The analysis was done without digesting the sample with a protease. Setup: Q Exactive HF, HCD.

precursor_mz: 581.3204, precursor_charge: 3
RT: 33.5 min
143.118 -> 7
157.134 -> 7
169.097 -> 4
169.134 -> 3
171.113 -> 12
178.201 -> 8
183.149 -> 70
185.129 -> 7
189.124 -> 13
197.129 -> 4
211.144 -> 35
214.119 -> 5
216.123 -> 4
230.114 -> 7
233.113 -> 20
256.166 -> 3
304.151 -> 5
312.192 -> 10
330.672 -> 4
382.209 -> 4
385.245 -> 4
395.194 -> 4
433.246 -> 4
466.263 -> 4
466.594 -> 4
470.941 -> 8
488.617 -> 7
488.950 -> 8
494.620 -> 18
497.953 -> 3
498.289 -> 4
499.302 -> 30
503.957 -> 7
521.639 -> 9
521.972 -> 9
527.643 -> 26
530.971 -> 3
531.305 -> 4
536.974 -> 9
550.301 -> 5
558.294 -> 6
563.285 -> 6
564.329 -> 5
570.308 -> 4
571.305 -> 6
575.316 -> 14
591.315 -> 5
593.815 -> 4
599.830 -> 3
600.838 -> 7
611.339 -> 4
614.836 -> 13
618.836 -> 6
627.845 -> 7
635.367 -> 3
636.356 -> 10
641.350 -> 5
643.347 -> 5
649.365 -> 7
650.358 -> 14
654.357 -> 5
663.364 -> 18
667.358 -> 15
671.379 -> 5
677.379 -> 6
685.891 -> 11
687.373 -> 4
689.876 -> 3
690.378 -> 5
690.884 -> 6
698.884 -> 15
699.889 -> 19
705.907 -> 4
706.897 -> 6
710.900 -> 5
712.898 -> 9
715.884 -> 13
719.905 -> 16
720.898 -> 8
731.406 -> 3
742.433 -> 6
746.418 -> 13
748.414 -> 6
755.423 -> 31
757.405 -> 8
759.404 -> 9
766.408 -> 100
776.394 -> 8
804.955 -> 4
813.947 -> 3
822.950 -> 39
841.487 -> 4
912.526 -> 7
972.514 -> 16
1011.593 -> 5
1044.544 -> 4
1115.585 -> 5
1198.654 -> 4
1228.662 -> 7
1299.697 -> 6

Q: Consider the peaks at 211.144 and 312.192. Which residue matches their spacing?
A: Subtraction gives 101.048, which matches the residue mass of threonine (T) (101.048).

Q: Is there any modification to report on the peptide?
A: No.

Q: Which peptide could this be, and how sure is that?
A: PLTGTQGSDRKIAIAVD
Certainty: confident, 99%
Other possibilities: none found

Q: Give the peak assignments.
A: [(766.41, "y15++"), (183.15, "a2"), (822.95, "y16++"), (211.14, "b2"), (755.42, "b15++"), (233.11, "y2"), (663.36, "b13++"), (719.91, "b14++"), (575.32, "precursor-H2O+++"), (715.88, "y14++"), (746.42, "b15-H2O++"), (171.11, "int(AV)"), (312.19, "b3"), (757.41, "y15-H2O++"), (230.11, "int(TQ)"), (627.85, "b12++"), (185.13, "int(IA)"), (143.12, "int(AV-CO)"), (157.13, "int(IA-CO)"), (571.31, "b11++"), (618.84, "b12-H2O++"), (710.90, "b14-H2O++"), (304.15, "y3"), (654.36, "b13-H2O++"), (804.96, "b16++"), (687.37, "y13++"), (813.95, "y16-H2O++"), (256.17, "int(AIA)")]

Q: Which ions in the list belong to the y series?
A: y2, y3, y13, y14, y15 and y16.